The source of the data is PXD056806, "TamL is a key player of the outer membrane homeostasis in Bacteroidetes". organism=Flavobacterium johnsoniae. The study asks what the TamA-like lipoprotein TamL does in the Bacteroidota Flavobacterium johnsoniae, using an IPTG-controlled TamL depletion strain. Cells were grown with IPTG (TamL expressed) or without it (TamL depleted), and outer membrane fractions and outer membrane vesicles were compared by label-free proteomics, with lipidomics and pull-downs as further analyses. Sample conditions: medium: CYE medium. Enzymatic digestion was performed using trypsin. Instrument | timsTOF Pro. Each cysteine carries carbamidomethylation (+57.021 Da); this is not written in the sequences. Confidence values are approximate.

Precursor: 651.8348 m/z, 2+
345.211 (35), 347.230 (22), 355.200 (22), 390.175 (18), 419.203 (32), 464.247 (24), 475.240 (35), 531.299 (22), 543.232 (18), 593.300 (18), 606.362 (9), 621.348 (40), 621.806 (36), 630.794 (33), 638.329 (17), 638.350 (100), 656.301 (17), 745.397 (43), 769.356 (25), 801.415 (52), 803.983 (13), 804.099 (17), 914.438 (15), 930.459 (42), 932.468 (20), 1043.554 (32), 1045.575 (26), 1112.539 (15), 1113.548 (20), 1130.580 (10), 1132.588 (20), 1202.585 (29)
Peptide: TASLEYYQSLK
Confidence: 0.99
Runners-up: none found
PTMs: none; Calculated mass: 1301.6503 Da; Error: +3.6 ppm; Intensity explained: 34%; Cleavages seen: 6 of 10; Precursor neutral mass: 1301.655 Da
Matched peaks: 347.230 -> y3 | 355.200 -> b4-18 | 638.350 -> y5 | 801.415 -> y6 | 930.459 -> y7 | 1043.554 -> y8 | 1113.548 -> y9-17 | 1130.580 -> y9